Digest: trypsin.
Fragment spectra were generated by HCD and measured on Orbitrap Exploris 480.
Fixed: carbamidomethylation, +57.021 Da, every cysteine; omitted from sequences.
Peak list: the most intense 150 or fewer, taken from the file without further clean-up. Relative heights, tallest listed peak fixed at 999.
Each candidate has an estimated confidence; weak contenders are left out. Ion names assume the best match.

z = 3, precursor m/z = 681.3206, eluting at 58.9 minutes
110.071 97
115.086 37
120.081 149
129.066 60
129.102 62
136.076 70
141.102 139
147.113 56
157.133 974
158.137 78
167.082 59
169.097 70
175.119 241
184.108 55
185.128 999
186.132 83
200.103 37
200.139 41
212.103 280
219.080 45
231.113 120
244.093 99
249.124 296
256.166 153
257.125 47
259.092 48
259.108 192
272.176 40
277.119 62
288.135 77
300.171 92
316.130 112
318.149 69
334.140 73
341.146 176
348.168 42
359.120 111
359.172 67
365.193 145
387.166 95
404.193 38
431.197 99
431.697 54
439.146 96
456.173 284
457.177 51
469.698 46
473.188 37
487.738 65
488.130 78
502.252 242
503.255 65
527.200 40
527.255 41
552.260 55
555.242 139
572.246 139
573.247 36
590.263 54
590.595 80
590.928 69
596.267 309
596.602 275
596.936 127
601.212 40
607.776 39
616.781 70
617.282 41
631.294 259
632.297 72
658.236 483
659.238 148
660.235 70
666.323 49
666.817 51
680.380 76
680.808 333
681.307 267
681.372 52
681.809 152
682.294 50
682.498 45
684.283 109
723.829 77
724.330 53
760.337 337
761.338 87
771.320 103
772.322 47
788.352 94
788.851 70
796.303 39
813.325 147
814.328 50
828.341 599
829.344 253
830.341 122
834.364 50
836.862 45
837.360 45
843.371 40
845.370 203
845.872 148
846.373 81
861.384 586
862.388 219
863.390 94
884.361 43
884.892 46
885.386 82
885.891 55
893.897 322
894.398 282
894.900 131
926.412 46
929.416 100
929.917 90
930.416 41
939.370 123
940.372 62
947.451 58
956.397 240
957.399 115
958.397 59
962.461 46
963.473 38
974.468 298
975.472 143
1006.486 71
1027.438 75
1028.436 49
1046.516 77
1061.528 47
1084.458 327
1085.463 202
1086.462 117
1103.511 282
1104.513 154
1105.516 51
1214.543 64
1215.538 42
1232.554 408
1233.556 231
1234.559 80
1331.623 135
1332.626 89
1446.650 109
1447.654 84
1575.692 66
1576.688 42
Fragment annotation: y1 (175.119), y2 (365.193), y3 (502.252), y4 (631.294), y5 (760.337), y6 (861.384), y6 2+ (431.197), y7 (974.468), y7 2+ (487.738), y8 (1103.511), y8 2+ (552.260), y9 (1232.554), y9 2+ (616.781), y10 (1331.623), y11 (1446.650), y11 2+ (723.829), y12 (1575.692), y12 2+ (788.352), y13 2+ (845.370), y14 2+ (893.897), y14 3+ (596.267), y15 2+ (929.416), b2 (185.128), b3 (256.166), y2-NH3 (348.168), y6-H2O (843.371), y9-H2O (1214.543), y9-H2O 2+ (607.776), y13-NH3 2+ (836.862), y14-H2O 2+ (884.892), y14-NH3 2+ (885.386), a2 (157.133), internal-AP-CO (141.102), internal-AP (169.097), internal-PN-CO (184.108), internal-PN (212.103), internal-NE (244.093), internal-EE (259.092), internal-PNE (341.146), internal-NED (359.120), internal-PNED (456.173), internal-EDVE (473.188), internal-PNEDV (555.242), internal-PNEDVE (684.283), immonium H (110.071), a2 M+1 (158.137), b2 M+1 (186.132), y6 2+ M+1 (431.697), internal-PNED M+1 (457.177), y3 M+1 (503.255), y14 3+ M+1 (596.602), y14 3+ M+2 (596.936), y9 2+ M+1 (617.282), y4 M+1 (632.297), y11 2+ M+1 (724.330), y5 M+1 (761.338), y12 2+ M+1 (788.851), y13-NH3 2+ M+1 (837.360), y13 2+ M+1 (845.872), y13 2+ M+2 (846.373), y6 M+1 (862.388), y6 M+2 (863.390), y14-NH3 2+ M+1 (885.891), y14 2+ M+1 (894.398), y14 2+ M+2 (894.900), y15 2+ M+1 (929.917), y15 2+ M+2 (930.416), y7 M+1 (975.472), y8 M+1 (1104.513), y8 M+2 (1105.516), y9-H2O M+1 (1215.538), y9 M+1 (1233.556), y9 M+2 (1234.559), y10 M+1 (1332.626), y11 M+1 (1447.654), y12 M+1 (1576.688)
Top candidate: ALAPNEDVEELTEEHW(kyn)R (confidence 0.90)
Modified residues: oxidation to kynurenine on W16; Theoretical neutral mass: 2040.9389 Da; Precursor error: +0.5 ppm; Cleavages seen: 15 of 16; Measured neutral mass: 2040.940 Da; Residues whose order the peaks leave open: A1-L2